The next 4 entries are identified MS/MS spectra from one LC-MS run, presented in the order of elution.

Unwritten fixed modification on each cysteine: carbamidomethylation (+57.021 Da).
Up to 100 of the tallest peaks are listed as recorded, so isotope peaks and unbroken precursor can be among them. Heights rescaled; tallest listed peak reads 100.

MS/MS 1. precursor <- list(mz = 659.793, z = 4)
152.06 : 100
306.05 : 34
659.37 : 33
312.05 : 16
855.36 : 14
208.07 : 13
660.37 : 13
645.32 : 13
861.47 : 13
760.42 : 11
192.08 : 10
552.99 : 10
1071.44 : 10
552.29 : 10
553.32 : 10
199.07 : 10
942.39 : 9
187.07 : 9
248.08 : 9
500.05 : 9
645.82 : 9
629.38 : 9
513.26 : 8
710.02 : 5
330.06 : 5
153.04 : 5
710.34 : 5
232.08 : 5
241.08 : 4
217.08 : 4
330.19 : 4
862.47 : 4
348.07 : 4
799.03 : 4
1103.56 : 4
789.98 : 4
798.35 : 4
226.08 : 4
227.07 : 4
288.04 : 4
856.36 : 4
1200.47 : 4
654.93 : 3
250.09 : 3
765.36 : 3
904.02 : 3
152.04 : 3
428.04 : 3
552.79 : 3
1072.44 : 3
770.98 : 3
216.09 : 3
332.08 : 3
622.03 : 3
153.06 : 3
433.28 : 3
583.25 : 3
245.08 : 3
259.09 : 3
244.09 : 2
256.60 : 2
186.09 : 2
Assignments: y4 (433.28), y6^2 (330.19), y7 (760.42), y8 (861.47), y11 (1103.56), y11^2 (552.29), y13^2 (645.32), b2 (245.08), y15-18^2 (765.36), b2-18 (227.07), b5-18 (583.25), b9-18 (855.36), b10-18 (942.39), b11-18 (1071.44), b12-18 (1200.47), a2 (217.08), int. GEG-18 (226.08), int. GEG (244.09), int. PEASK (513.26), y11^2 iso1 (552.79), y13^2 iso1 (645.82), b9-18 iso1 (856.36), y8 iso1 (862.47), b11-18 iso1 (1072.44)
Likeliest peptide: EDAERAGSGSEEEGEGGQTTPEASKK
Probability: 90%
Other possibilities: nothing close
Calculated mass: 2635.1481 Da; Share of listed intensity explained: 28%; Protein: Probable periplasmic serine endoprotease DegP-like (SPO1333, Q5LTS9)

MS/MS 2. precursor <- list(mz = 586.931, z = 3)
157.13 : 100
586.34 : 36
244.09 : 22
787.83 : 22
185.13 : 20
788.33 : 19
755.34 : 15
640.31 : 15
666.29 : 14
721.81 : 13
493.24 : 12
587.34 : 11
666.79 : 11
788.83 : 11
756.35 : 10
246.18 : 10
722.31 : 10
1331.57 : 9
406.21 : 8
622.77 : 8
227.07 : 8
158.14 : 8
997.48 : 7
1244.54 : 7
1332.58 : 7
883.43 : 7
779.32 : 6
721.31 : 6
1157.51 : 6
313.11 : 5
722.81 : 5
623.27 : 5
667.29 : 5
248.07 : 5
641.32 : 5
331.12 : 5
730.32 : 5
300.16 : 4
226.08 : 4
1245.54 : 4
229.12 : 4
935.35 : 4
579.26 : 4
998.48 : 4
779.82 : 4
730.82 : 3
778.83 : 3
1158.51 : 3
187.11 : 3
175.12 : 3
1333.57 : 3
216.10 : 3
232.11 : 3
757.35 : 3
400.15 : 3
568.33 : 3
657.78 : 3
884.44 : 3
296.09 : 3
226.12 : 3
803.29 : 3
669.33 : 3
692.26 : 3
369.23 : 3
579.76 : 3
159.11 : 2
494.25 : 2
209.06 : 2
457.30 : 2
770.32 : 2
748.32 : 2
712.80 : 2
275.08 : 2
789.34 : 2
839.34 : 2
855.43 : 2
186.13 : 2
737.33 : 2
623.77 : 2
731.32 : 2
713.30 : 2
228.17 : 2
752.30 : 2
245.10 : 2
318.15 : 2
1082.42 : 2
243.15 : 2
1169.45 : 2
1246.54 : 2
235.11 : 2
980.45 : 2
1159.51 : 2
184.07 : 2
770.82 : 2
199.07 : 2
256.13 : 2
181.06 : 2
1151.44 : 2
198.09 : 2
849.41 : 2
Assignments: y2 (246.18), y3 (406.21), y4 (493.24), y5 (640.31), y6 (755.34), y7 (883.43), y8 (997.48), y9 (1157.51), y9^2 (579.26), y10 (1244.54), y10^2 (622.77), y11 (1331.57), y11^2 (666.29), y12^2 (730.32), y13^2 (787.83), b2 (185.13), b3 (300.16), y2-18 (228.17), y6-18 (737.33), y8-17 (980.45), y11-17^2 (657.78), y12-18^2 (721.31), y12-17^2 (721.81), y13-18^2 (778.83), y13-17^2 (779.32), a2 (157.13), int. QS-18 (198.09), int. QS (216.10), int. ID (229.12), int. FS (235.11), int. NK (243.15), int. DQ (244.09), int. SC (248.07), int. CN (275.08), int. DQS-18 (313.11), int. DQS (331.12), a2 iso1 (158.14), b2 iso1 (186.13), int. DQ iso1 (245.10), y4 iso1 (494.25), y9^2 iso1 (579.76), y10^2 iso1 (623.27), y10^2 iso2 (623.77), y5 iso1 (641.32), y11^2 iso1 (666.79), y11^2 iso2 (667.29), y12-17^2 iso1 (722.31), y12-17^2 iso2 (722.81), y12^2 iso1 (730.82), y12^2 iso2 (731.32), y13-17^2 iso1 (779.82), y13^2 iso1 (788.33), y13^2 iso2 (788.83), y13^2 iso3 (789.34), y7 iso1 (884.44), y8 iso1 (998.48), y9 iso1 (1158.51), y9 iso2 (1159.51), y10 iso1 (1245.54), y10 iso2 (1246.54), y11 iso1 (1332.58), y11 iso2 (1333.57)
Likeliest peptide: AIDQSSCNKDFSCVK
Probability: 99%
Other possibilities: nothing close
Calculated mass: 1757.7713 Da; Share of listed intensity explained: 77%; Protein: Pyruvate ferredoxin/flavodoxin oxidoreductase family protein (SPO1873, Q5LS95)

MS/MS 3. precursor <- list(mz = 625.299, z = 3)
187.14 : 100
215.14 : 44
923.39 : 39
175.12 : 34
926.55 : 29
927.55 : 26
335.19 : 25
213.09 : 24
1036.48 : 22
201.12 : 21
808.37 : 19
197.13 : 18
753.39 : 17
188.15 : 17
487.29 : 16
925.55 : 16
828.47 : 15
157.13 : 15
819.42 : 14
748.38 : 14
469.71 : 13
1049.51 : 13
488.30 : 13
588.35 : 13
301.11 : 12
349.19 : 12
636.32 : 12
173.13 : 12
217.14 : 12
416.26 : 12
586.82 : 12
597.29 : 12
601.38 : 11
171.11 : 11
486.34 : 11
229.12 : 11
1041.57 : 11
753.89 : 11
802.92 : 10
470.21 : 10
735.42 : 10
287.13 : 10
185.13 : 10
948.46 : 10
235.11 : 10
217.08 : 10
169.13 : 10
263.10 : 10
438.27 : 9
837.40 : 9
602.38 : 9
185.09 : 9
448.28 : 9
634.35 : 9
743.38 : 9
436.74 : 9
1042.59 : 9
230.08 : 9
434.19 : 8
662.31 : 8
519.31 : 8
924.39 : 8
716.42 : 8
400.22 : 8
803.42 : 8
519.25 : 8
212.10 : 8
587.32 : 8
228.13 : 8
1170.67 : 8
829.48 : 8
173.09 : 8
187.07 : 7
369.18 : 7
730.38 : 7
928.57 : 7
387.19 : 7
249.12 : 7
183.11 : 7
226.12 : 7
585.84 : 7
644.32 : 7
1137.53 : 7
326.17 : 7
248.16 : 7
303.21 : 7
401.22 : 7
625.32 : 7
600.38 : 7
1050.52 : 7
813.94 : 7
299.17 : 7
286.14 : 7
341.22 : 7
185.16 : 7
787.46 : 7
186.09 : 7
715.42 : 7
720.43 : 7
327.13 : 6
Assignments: y2 (248.16), y3 (335.19), y4 (448.28), y5 (519.31), y6 (634.35), y7 (748.38), y8 (819.42), y9 (948.46), y10 (1049.51), b2 (263.10), b6 (662.31), y7-18 (730.38), a2 (235.11), y10 iso1 (1050.52)
Likeliest peptide: FDTANLYTEANDAISTK
Probability: 90%
Other possibilities: nothing close
Calculated mass: 1872.8741 Da; Share of listed intensity explained: 12%; Protein: DUF1523 domain-containing protein (SPO3320, Q5LN92)

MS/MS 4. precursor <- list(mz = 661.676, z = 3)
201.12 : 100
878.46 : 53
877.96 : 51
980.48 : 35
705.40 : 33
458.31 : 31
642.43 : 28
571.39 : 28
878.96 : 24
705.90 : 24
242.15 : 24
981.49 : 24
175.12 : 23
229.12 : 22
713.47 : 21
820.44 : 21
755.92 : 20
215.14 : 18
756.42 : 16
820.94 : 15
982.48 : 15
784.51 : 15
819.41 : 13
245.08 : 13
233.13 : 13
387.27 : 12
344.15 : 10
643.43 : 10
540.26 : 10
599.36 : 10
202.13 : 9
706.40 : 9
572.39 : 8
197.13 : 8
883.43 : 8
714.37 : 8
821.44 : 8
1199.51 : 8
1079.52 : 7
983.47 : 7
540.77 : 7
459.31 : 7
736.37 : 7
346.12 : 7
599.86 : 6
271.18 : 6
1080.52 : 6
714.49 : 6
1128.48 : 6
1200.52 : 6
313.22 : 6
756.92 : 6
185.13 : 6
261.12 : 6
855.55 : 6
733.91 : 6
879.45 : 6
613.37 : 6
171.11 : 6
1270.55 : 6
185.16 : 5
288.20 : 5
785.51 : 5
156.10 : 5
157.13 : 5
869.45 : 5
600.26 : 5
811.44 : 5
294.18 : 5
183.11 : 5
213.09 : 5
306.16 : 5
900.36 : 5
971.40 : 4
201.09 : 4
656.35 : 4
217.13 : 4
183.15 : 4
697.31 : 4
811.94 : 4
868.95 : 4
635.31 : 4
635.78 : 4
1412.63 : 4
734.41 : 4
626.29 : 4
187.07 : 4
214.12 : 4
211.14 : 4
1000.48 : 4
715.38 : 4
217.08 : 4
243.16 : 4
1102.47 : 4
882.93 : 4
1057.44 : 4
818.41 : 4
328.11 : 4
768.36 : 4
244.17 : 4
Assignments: y1 (175.12), y2 (288.20), y3 (387.27), y4 (458.31), y5 (571.39), y6 (642.43), y7 (713.47), y8 (784.51), y9 (855.55), y12^2 (599.36), y14^2 (705.40), y15^2 (755.92), y16^2 (820.44), y17^2 (877.96), b2 (229.12), b3 (344.15), b9 (1057.44), b10 (1128.48), b11 (1199.51), b11^2 (600.26), b12 (1270.55), b12^2 (635.78), b14 (1412.63), y2-17 (271.18), y16-18^2 (811.44), y17-18^2 (868.95), y17-17^2 (869.45), a2 (201.12), int. AL-28 (157.13), int. AV (171.11), int. AL (185.13), int. DA (187.07), int. PD (213.09), int. AAA (214.12), int. DE-28 (217.08), int. DE (245.08), int. DET-18 (328.11), int. DET (346.12), int. PDRDAA (626.29), a2 iso1 (202.13), y4 iso1 (459.31), y5 iso1 (572.39), y12^2 iso1 (599.86), y6 iso1 (643.43), y14^2 iso1 (705.90), y14^2 iso2 (706.40), y15^2 iso1 (756.42), y15^2 iso2 (756.92), y8 iso1 (785.51), y16-18^2 iso1 (811.94), y16^2 iso1 (820.94), y16^2 iso2 (821.44), y17^2 iso1 (878.46), y17^2 iso2 (878.96), y17^2 iso3 (879.45), b11 iso1 (1200.52)
Likeliest peptide: DIDETPDRDAAAAALAVLR
Probability: 99%
Other possibilities: nothing close
Calculated mass: 1982.0069 Da; Share of listed intensity explained: 70%; Protein: GTP cyclohydrolase FolE2 (folE2, Q5LTR1)

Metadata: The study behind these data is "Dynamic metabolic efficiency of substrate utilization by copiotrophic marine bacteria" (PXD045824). The study covers Alteromonas macleodii and Ruegeria pomeroyi DSS-3. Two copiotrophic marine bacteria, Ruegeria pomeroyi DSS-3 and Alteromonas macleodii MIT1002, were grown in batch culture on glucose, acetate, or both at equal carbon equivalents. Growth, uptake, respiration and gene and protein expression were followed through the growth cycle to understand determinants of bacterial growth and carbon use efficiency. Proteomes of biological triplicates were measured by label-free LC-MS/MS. Experimental condition: strain: DSS-3; material: cells; medium: glucose + acetate. Peptides were generated by digestion with trypsin. The data come from Orbitrap Fusion.